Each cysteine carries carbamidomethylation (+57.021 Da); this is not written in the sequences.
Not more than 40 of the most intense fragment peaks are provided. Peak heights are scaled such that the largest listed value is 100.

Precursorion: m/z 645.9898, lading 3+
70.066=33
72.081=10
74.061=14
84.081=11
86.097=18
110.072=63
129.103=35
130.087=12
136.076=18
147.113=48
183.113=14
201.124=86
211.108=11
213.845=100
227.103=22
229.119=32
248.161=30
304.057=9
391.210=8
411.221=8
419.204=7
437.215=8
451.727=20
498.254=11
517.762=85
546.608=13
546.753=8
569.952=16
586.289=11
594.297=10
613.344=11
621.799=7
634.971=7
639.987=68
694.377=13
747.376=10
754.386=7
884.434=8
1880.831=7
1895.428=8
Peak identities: 70.066 (immonium P); 72.081 (immonium V); 74.061 (y1²⁺); 84.081 (immonium K-NH3); 86.097 (immonium L/I); 110.072 (immonium H); 129.103 (y1-H2O); 130.087 (y1-NH3); 136.076 (immonium Y); 147.113 (y1); 201.124 (a2); 211.108 (b2-H2O); 227.103 (PE internal); 229.119 (b2); 248.161 (y2); 411.221 (y3); 419.204 (b4-H2O); 437.215 (b4); 451.727 (b8²⁺); 498.254 (y4); 517.762 (y9²⁺); 569.952 (y15³⁺); 586.289 (y10²⁺); 621.799 (b11²⁺); 639.987 (prec-H2O³⁺); 694.377 (y6); 747.376 (b7-H2O); 884.434 (b8-H2O)
Plausible peptides:
1) EVAHNITHPENPVSYTK	high, 99%
Calculated mass: 1934.9486 Da
Matched intensity: 78%
Cleavages seen: 9 of 16
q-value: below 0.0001
Organism: Cryptococcus neoformans
Order taken from the database: E1-V2, A3-H4, N5-T7, P9-N11, P12-V13

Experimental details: Derived from Cryptococcus neoformans VNI. Experimental condition: strain: clinical isolate 2807 (VNI); material: cytoplasmic protein extract of yeast cells; medium: minimal medium. Digestion: trypsin. Measured on Q Exactive HF.